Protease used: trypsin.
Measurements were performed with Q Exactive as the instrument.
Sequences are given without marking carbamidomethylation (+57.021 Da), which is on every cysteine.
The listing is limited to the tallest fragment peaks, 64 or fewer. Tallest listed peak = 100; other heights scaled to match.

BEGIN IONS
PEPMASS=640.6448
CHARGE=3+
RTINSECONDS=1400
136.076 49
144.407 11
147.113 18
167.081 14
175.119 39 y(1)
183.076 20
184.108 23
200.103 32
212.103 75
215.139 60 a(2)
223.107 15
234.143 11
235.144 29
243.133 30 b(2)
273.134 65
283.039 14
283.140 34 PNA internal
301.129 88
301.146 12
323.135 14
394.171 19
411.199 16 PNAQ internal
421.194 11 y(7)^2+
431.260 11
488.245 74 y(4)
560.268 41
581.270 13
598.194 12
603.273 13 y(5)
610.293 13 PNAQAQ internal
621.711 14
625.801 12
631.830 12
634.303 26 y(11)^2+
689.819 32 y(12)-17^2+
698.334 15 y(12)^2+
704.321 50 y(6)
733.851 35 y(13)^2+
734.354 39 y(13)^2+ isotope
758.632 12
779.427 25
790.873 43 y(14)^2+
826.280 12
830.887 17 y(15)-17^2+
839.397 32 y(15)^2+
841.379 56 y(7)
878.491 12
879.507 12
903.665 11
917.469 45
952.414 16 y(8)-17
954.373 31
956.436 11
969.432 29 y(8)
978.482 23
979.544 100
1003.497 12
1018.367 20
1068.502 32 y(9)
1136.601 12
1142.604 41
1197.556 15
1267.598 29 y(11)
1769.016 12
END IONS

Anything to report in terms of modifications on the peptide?
No modification to report.

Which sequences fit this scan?
1. LEPNAQAQVQHTDSPER: very high
Probable co-eluting peptide: HYTVTTTTVTR/2 at m/z 640.34, with b(2) 301.13, y(7) 779.43, y(8) 878.49, y(9) 979.54, y(10) 1142.60